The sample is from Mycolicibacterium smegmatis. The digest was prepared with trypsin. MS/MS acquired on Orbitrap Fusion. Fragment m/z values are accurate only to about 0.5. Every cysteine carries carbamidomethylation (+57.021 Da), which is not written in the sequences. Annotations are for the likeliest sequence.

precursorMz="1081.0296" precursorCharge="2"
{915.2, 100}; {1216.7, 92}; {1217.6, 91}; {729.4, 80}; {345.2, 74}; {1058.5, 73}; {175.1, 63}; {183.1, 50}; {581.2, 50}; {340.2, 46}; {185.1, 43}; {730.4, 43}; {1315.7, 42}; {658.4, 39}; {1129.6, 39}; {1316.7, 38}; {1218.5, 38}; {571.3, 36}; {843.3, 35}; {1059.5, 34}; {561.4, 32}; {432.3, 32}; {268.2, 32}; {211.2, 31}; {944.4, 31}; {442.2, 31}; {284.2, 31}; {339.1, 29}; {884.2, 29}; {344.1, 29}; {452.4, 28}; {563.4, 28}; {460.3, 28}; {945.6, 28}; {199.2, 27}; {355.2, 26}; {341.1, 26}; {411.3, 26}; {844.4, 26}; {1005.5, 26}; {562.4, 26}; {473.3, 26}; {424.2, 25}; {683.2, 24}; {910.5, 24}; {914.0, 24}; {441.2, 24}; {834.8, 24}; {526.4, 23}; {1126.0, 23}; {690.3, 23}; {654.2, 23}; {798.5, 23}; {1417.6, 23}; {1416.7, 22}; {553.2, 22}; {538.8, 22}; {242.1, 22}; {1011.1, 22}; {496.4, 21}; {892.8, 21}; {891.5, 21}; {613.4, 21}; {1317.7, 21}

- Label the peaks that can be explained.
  {"175.1": "y1 +R", "345.2": "y3 +AV", "460.3": "y4 +D", "561.4": "y5 +T", "729.4": "y7 +PA", "944.4": "y9 +TN", "1058.5": "y10 +N", "1129.6": "y11 +A", "1216.7": "y12 +S", "1315.7": "y13 +V", "658.4": "y13²⁺", "1416.7": "y14 +T", "185.1": "b2-NH3", "242.1": "b3-NH3", "339.1": "b4-NH3", "581.2": "b6-NH3", "441.2": "a5", "730.4": "y7 13C", "1059.5": "y10 13C", "1316.7": "y13 13C", "1417.6": "y14 13C"}

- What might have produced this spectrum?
  NSGPLEFTVSANTNPATDAVR - 0.99

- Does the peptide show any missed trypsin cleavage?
  None were missed.

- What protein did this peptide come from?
  Branched-chain-amino-acid aminotransferase (ilvE, A0R066), residues 2 to 22.

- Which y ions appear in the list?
  y1, y3, y4, y5, y7, y9, y10, y11, y12, y13 and y14.